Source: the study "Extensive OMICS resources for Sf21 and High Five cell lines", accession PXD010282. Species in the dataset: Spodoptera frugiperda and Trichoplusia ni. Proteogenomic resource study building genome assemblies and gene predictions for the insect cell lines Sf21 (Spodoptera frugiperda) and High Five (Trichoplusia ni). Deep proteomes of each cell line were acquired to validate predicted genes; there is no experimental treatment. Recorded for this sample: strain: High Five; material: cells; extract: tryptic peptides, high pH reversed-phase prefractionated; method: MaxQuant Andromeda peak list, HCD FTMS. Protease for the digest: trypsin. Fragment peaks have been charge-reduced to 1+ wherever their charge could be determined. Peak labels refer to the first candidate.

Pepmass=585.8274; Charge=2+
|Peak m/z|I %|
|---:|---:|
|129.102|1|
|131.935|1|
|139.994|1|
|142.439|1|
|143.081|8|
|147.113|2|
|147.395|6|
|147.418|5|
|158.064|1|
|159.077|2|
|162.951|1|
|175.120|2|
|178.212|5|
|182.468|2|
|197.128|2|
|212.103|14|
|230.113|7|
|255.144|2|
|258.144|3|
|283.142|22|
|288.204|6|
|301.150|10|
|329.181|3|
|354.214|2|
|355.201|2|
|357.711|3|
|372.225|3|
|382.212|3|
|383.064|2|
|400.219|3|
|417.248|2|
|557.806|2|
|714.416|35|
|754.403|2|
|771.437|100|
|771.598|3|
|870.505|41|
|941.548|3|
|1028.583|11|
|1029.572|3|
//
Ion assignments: y1 +R (175.120), y2 +L (288.204), y3 +E (417.248), y6 +KPE (771.437), y7 +V (870.505), b2 +[Carbamyl]-KE (301.150), b3 +V (400.219), b6 +KPE (754.403), b2-H2O (283.142), b3-H2O (382.212), a3 (372.225)
Match: [Carbamyl]-KEVKPEELR (prob. 0.55); or none of these (prob. 0.45)
Neutral mass: 1169.640 Da